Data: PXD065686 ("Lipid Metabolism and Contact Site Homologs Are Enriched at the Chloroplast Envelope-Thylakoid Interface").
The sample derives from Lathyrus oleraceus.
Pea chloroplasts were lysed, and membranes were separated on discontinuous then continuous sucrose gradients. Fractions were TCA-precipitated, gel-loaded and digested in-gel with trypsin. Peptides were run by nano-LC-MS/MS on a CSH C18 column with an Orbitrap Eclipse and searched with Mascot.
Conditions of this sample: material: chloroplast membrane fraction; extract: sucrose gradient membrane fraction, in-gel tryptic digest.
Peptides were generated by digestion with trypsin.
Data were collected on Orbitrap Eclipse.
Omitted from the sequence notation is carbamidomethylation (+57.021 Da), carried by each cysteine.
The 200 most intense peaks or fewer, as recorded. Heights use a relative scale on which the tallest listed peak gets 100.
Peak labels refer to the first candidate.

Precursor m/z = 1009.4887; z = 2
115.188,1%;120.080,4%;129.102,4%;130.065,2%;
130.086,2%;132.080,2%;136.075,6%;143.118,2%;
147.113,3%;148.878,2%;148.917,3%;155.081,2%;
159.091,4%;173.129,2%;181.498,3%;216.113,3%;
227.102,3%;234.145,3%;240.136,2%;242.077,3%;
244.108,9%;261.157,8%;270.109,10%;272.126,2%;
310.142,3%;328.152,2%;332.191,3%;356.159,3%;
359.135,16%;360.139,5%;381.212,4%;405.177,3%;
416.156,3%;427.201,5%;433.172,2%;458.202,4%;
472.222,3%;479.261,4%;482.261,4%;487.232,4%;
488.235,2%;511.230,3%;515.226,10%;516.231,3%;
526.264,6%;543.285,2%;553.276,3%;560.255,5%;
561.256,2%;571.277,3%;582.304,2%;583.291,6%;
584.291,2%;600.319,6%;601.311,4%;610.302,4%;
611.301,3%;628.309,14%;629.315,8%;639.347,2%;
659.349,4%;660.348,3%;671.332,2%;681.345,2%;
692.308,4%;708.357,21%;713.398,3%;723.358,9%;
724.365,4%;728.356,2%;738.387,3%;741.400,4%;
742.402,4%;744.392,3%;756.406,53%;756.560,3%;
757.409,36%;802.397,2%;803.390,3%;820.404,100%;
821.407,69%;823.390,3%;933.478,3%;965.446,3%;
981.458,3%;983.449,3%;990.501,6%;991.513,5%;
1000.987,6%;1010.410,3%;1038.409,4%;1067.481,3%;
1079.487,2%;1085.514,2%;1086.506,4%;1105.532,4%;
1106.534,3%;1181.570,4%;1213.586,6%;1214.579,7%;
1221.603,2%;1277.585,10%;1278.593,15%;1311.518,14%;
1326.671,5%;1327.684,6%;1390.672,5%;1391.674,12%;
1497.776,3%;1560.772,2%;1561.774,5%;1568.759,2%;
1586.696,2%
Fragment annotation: 147.113: y1 +K | 261.157: y3 +GG | 332.191: y4 +A | 479.261: y5 +F | 723.358: y7 +PM(ox) | 820.404: y8 +P | 933.478: y9 +I | 990.501: y10 +G | 1105.532: y11 +D | 553.276: y11^2+ | 1277.585: y13 +GD | 1390.672: y14 +L | 1560.772: y16 +GI | 244.108: b2 +GW | 359.135: b3 +D | 458.202: b4 +V | 515.226: b5 +G | 628.309: b6 +I | 741.400: b7 +L | 129.102: y1-18 | 130.086: y1-17 | 659.349: y7-64 | 756.406: y8-64 | 1213.586: y13-64 | 1326.671: y14-64 | 610.302: b6-18 | 1067.481: b11-18 | 216.113: a2 | 487.232: a5 | 600.319: a6 | 713.398: a7 | 1000.987: precursor-17^2+ | 272.126: internal DVG | 560.255: internal PPM(ox)FA | 120.080: F immonium | 159.091: W immonium | 360.139: b3 M+1 | 488.235: a5 M+1 | 516.231: b5 M+1 | 561.256: internal PPM(ox)FA M+1 | 611.301: b6-18 M+1 | 629.315: b6 M+1 | 660.348: y7-64 M+1 | 724.365: y7 M+1 | 757.409: y8-64 M+1 | 821.407: y8 M+1 | 1106.534: y11 M+1 | 1214.579: y13-64 M+1 | 1278.593: y13 M+1 | 1327.684: y14-64 M+1
Proposed sequence: GWDVGILGDDGIPPM(ox)FAGGK (secure)
Theoretical neutral mass: 2016.9615 Da
Matched intensity: 68%
Bonds covered: 15 of 19
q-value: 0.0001
Protein match: peptidylprolyl isomerase (KIW84_072207, A0A9D4VMD4)
Position in protein: 155-174
Order taken from the database: G1-W2, G8-D9, P14-M15